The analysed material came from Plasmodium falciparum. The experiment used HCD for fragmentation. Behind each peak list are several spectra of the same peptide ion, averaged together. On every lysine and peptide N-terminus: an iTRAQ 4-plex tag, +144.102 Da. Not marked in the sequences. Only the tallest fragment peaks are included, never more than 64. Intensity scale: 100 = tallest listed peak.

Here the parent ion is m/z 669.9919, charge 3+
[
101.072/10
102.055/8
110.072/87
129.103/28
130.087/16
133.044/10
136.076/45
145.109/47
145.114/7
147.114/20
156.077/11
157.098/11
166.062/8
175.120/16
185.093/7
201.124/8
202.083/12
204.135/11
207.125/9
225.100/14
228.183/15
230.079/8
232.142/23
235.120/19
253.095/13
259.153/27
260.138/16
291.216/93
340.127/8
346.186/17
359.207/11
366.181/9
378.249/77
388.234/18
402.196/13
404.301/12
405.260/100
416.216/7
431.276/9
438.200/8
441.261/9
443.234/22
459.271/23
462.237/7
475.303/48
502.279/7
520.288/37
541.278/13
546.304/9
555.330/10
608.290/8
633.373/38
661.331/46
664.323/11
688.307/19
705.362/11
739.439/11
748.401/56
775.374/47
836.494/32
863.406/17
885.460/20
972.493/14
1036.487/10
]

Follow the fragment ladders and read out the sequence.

The precursor appears at m/z 669.9919 with charge 3+; its neutral mass is 2006.954 Da.

From a start of water plus a proton (19.018), the y ions read from the C-terminal end:
y1 291.216: +272.198 = K(+144.10)
y2 405.260: +114.044 = N
y3 520.288: +115.028 = D
y4 633.373: +113.085 = L/I
y5 748.401: +115.028 = D
y6 885.460: +137.059 = H
y7 972.493: +87.033 = S
Last y -> MH+ (whole peptide): 1035.47 = an unassigned stretch

b ladder, starting at 1.007 for a proton, read from the N-terminus:
b1 259.153: +258.146 = N with the terminal +144.10
b2 346.186: +87.033 = S
b3 459.271: +113.085 = L/I
b4 546.304: +87.033 = S
b5 661.331: +115.027 = D
b6 775.374: +114.043 = N
b8 1036.487: +261.113 = a gap consistent with F + N

Together the steps give NSLSDN<gap 261.113>SHDLDNK, with each open stretch written as its mass. Each L may be isoleucine.

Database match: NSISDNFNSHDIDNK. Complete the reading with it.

261.113: FN, 261.111 by calculation
Total: 2006.954 Da calculated, 2006.954 Da from the precursor.

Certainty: 99%
Assigned peaks: 405.260 is y2, 291.216 is y1, 110.072 is immonium H, 748.401 is y5, 775.374 is b6, 145.109 is whole tag, 661.331 is b5, 633.373 is y4, 520.288 is y3, 259.153 is b1, 459.271 is b3, 443.234 is y6 2+, 885.460 is y6, 688.307 is b11 2+, 388.234 is y2-NH3, 346.186 is b2, 225.100 is internal SH, 972.493 is y7, 253.095 is internal HD, 202.083 is internal NS, 664.323 is prec-NH3 3+, 1036.487 is b8, 431.276 is a3, 546.304 is b4, 366.181 is internal HDI, 441.261 is b3-H2O, 201.124 is internal SI, 230.079 is internal DN, 340.127 is internal SHD, 502.279 is y3-H2O